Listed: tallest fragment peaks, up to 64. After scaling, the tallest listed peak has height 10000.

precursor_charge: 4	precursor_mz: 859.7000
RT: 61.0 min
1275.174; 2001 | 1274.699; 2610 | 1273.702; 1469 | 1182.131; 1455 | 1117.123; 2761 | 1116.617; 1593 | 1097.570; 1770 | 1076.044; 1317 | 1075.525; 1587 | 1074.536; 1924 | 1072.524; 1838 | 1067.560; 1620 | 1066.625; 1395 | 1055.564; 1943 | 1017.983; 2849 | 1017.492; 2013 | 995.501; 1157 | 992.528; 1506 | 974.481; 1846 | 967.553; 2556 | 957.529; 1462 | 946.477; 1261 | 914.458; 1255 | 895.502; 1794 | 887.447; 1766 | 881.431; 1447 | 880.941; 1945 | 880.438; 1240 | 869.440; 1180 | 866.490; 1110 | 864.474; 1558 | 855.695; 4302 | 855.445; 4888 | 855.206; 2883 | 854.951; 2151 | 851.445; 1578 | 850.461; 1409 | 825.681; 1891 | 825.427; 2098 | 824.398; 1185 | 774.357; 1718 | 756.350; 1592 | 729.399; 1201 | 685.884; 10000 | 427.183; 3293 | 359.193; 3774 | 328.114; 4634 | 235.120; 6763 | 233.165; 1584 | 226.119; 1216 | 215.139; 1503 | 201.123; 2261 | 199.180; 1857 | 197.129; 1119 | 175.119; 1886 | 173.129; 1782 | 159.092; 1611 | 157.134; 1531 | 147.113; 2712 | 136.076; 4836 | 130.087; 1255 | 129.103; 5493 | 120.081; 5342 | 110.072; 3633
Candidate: HPGFFTSIGQMTDLIHTEKDLVTSLKDYIK isolated at M+1 - 0.90
PTMs: none; Molecular formula: C156H244N38O47S; Calculated mass: 3433.7592 Da; Intensity explained: 41%; Source protein: Prolyl 4-hydroxylase subunit alpha-1 (P4HA1, P13674); Location: 18-47; Organism: Homo sapiens; Measured neutral mass: 3434.771 Da (M+1 peak); Residues whose order the peaks leave open: H1-P2, G3-S7, G9-Q10, T12-I15, H16-L21, S24-I29
Annotated peaks:
1275.174; 2001 <unassigned> | 1274.699; 2610 <unassigned> | 1273.702; 1469 <unassigned> | 1182.131; 1455 <y20(2+)> | 1117.123; 2761 <y19(2+)+i> | 1116.617; 1593 <y19(2+)> | 1097.570; 1770 <unassigned> | 1076.044; 1317 <unassigned> | 1075.525; 1587 <unassigned> | 1074.536; 1924 <unassigned> | 1072.524; 1838 <b10> | 1067.560; 1620 <y28(3+)> | 1066.625; 1395 <y9> | 1055.564; 1943 <unassigned> | 1017.983; 2849 <unassigned> | 1017.492; 2013 <unassigned> | 995.501; 1157 <unassigned> | 992.528; 1506 <unassigned> | 974.481; 1846 <unassigned> | 967.553; 2556 <y8> | 957.529; 1462 <unassigned> | 946.477; 1261 <unassigned> | 914.458; 1255 <unassigned> | 895.502; 1794 <y15(2+)> | 887.447; 1766 <b8> | 881.431; 1447 <unassigned> | 880.941; 1945 <unassigned> | 880.438; 1240 <unassigned> | 869.440; 1180 <b8-18> | 866.490; 1110 <y7> | 864.474; 1558 <unassigned> | 855.695; 4302 <unassigned> | 855.445; 4888 <unassigned> | 855.206; 2883 <p-17(4+)> | 854.951; 2151 <p-18(4+)> | 851.445; 1578 <unassigned> | 850.461; 1409 <unassigned> | 825.681; 1891 <unassigned> | 825.427; 2098 <unassigned> | 824.398; 1185 <unassigned> | 774.357; 1718 <b7> | 756.350; 1592 <b7-18> | 729.399; 1201 <unassigned> | 685.884; 10000 <unassigned> | 427.183; 3293 <unassigned> | 359.193; 3774 <internal TEK> | 328.114; 4634 <unassigned> | 235.120; 6763 <b2> | 233.165; 1584 <unassigned> | 226.119; 1216 <unassigned> | 215.139; 1503 <unassigned> | 201.123; 2261 <unassigned> | 199.180; 1857 <unassigned> | 197.129; 1119 <unassigned> | 175.119; 1886 <unassigned> | 173.129; 1782 <unassigned> | 159.092; 1611 <unassigned> | 157.134; 1531 <unassigned> | 147.113; 2712 <y1> | 136.076; 4836 <imm(Y)> | 130.087; 1255 <y1-17> | 129.103; 5493 <y1-18> | 120.081; 5342 <imm(F)> | 110.072; 3633 <imm(H)>

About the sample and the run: Species: Homo sapiens. Precursors were fragmented using HCD.